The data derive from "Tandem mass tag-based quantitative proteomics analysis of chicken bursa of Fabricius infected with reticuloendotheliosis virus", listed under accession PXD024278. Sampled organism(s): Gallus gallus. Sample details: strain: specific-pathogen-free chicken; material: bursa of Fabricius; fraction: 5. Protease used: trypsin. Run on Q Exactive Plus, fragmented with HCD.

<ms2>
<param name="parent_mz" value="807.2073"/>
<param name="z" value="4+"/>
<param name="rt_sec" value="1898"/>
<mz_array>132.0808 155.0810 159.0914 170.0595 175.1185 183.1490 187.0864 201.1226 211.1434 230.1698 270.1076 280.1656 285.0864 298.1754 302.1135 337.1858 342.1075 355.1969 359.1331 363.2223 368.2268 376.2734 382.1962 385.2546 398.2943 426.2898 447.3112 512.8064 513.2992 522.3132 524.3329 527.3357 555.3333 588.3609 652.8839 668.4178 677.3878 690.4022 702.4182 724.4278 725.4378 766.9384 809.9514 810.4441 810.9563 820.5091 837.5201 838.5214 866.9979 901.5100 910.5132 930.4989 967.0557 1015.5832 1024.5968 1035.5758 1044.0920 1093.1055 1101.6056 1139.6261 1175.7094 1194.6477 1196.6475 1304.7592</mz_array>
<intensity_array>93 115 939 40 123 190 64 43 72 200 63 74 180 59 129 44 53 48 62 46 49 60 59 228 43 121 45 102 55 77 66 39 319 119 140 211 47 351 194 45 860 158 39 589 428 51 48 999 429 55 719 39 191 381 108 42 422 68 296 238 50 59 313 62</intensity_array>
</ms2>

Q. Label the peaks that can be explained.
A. [(838.5214, "b6"), (159.0914, "W immonium"), (725.4378, "b5"), (910.5132, "y14++"), (866.9979, "y13++"), (1044.0920, "y17++"), (1015.5832, "y16++"), (690.4022, "y6"), (555.3333, "b3"), (1196.6475, "b9"), (1101.6056, "y18++"), (1139.6261, "b8"), (385.2546, "y3"), (668.4178, "b4"), (230.1698, "whole tag"), (702.4182, "y10++"), (967.0557, "y15++"), (183.1490, "int(PL-CO)"), (766.9384, "y11++"), (652.8839, "y9++"), (302.1135, "int(WD)"), (175.1185, "y1"), (426.2898, "b2"), (588.3609, "y8++"), (155.0810, "int(GP)"), (1024.5968, "b7"), (522.3132, "y4"), (280.1656, "int(PLS-H2O)"), (211.1434, "int(PL)"), (524.3329, "y7++"), (270.1076, "int(DGP)"), (1304.7592, "y9"), (359.1331, "int(WDG)"), (298.1754, "int(PLS)"), (1194.6477, "y19++"), (901.5100, "y14-H2O++"), (820.5091, "b6-H2O"), (1175.7094, "y8"), (368.2268, "y3-NH3"), (355.1969, "int(GPLS)"), (677.3878, "y16+++"), (398.2943, "a2"), (201.1226, "int(LS)"), (1035.5758, "y17-NH3++"), (527.3357, "a3")]

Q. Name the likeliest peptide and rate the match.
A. [TMT6plex]-PVELGLWDGPLSLSEVEQK[TMT6plex]PAHPLR (near certain, 99%)

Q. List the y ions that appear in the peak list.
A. y1, y3, y4, y6, y7, y8, y9, y10, y11, y13, y14, y15, y16, y17, y18 and y19.

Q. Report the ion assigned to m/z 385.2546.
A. The peak at m/z 385.2546 is assigned to y3, which represents the last 3 residues (PLR), charge 1+.